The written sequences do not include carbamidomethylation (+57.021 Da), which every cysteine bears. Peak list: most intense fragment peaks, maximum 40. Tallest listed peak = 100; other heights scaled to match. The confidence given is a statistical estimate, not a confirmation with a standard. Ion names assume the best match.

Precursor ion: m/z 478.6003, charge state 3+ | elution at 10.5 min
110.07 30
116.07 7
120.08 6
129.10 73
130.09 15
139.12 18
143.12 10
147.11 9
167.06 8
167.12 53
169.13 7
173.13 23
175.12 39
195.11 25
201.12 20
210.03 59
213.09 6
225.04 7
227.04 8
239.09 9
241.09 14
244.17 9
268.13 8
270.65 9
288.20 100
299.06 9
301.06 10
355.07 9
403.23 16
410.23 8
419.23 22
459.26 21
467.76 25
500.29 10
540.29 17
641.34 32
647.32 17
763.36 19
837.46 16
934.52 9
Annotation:
175.12  y1 +R
288.20  y2 +L
403.23  y3 +D
540.29  y4 +H
270.65  y4++
641.34  y5 +T
837.46  y7 +PV
419.23  y7++
934.52  y8 +P
467.76  y8++
129.10  b2++ +KK
500.29  b4 +QD
410.23  y7-H2O++
167.12  int. PP-CO
173.13  int. VT-CO
195.11  int. PP
201.12  int. VT
213.09  int. DP
647.32  int. PPVTHD
110.07  imm. H
Proposed peptide: KKQDPPVTHDLR
Estimated confidence: 0.99
Also possible: none
Modified residues: none
Precursor mass error: +0.3 ppm
Cleavages seen: 8 of 11
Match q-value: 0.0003
Species: Homo sapiens
Neutral mass: 1432.779 Da
Residues whose order the peaks leave open: Q3-D4, P6-V7

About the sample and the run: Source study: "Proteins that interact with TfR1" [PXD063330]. The sample comes from Homo sapiens. Sample conditions: material: cell lysate immunoprecipitate; genotype: stable Flag-TfR1 expression; treatment: anti-Flag pull-down (bait Flag-TfR1); extract: anti-Flag immunoprecipitation, gel-excised tryptic digest. The proteins had been digested by trypsin. Spectra were recorded on Q Exactive using HCD fragmentation.